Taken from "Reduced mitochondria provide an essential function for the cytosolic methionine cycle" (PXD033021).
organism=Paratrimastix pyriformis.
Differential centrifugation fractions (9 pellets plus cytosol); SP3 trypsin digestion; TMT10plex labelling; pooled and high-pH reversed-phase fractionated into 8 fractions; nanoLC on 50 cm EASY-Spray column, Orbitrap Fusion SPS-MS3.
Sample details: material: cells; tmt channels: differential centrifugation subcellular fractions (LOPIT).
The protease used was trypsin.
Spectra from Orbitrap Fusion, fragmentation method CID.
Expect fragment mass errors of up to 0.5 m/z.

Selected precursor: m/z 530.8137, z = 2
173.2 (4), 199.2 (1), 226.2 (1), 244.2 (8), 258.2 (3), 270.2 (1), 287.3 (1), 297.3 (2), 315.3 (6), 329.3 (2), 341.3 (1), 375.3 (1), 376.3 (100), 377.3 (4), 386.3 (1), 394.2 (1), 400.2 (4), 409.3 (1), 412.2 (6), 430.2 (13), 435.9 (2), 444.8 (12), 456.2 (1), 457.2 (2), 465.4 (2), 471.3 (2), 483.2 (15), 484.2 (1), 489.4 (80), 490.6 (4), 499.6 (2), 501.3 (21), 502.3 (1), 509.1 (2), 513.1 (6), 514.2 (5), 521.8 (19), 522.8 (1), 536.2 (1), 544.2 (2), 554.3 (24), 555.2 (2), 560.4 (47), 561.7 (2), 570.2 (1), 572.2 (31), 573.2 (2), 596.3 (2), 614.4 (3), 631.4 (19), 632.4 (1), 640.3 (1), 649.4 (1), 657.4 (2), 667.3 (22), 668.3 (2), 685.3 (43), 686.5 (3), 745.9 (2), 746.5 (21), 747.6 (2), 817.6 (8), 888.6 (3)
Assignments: y1 = 376.3; y2 = 489.4; y3 = 560.4; b8 = 685.3; b7 = 572.2; b7-H2O = 554.3; b8-H2O = 667.3; b6 = 501.3; y5 = 746.5; y4 = 631.4; p-H2O²⁺ = 521.8; b6-H2O = 483.2; b5 = 430.2; y7²⁺ = 444.8; y6 = 817.6; b3 = 244.2; b5-H2O = 412.2; b4 = 315.3; y1 isotope = 377.3; b2 = 173.2; y6-H2O²⁺ = 400.2; y2 isotope = 490.6; b8 isotope = 686.5; y4-NH3 = 614.4; y7 = 888.6; b7 isotope = 573.2; a8 = 657.4; b7-H2O isotope = 555.2; b8-H2O isotope = 668.3; y5 isotope = 747.6; b6 isotope = 502.3; y4 isotope = 632.4; b6-H2O isotope = 484.2
Proposed peptide: TAAADAALK[TMT6plex] (confidence 99%)
Chemical formula: C43[13C]4H82N11[15N]O15
Precursor error: +0.1 ppm
Matched intensity: 91%
Bonds covered: 7 of 8
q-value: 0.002
Order not fixed by the main ion series: T1-A2